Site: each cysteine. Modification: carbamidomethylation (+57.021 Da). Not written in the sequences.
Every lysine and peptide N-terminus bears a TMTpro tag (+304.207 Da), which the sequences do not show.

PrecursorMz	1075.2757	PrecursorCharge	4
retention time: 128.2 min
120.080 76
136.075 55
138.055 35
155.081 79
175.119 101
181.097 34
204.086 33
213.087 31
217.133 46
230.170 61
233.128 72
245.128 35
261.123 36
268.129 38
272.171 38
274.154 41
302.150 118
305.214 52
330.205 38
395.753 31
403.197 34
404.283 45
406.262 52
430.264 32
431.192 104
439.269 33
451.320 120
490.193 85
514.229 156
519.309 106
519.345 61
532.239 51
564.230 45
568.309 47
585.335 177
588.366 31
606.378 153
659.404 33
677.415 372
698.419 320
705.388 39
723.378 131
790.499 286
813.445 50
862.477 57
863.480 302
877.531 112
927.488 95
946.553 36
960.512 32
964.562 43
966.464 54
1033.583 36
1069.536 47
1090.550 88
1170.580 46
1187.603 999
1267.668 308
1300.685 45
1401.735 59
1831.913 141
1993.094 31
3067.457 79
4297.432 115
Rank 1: TLSAISSSTDPTSYDGFGPFMPGFETIPYNDLPALER - 99%
PTMs: only the fixed ones | Error: -0.0 ppm | Matched intensity: 72% | Cleavages seen: 18 of 36 | Protein match: Ornithine aminotransferase, mitochondrial (Oat, P29758) | Protein positions: 181-217 | Precursor neutral mass: 4297.074 Da | Residues whose order the peaks leave open: S8-D10, P11-M21, P22-E25, P33-E36
Peak assignments: 175.119 = y1 | 585.335 = y5 | 698.419 = y6 | 813.445 = y7 | 927.488 = y8 | 1090.550 = y9 | 1187.603 = y10 | 1300.685 = y11 | 1401.735 = y12 | 1831.913 = y16 | 406.262 = b1 | 519.345 = b2 | 606.378 = b3 | 677.415 = b4 | 790.499 = b5 | 877.531 = b6 | 964.562 = b7 | 1267.668 = b10 | 568.309 = y5-NH3 | 1170.580 = y10-NH3 | 588.366 = b3-H2O | 659.404 = b4-H2O | 946.553 = b7-H2O | 1033.583 = b8-H2O | 155.081 = GP internal | 213.087 = DP internal | 217.133 = PF-CO internal | 233.128 = PY-CO internal | 245.128 = PF internal | 261.123 = PY internal | 302.150 = FGP internal | 431.192 = PGFE internal | 490.193 = PYND internal | 532.239 = PGFET internal | 564.230 = PTSYD internal | 120.080 = Imm-F | 136.075 = Imm-Y | 305.214 = tag ion

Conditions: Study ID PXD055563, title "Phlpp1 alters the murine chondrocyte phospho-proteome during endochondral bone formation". The sample analysed here came from Mus musculus. Sample conditions: material: chondrocytes; extract: total protein (unenriched); fraction: 04. The peptides come from proteins digested with trypsin. MS/MS acquired on Orbitrap Fusion Lumos.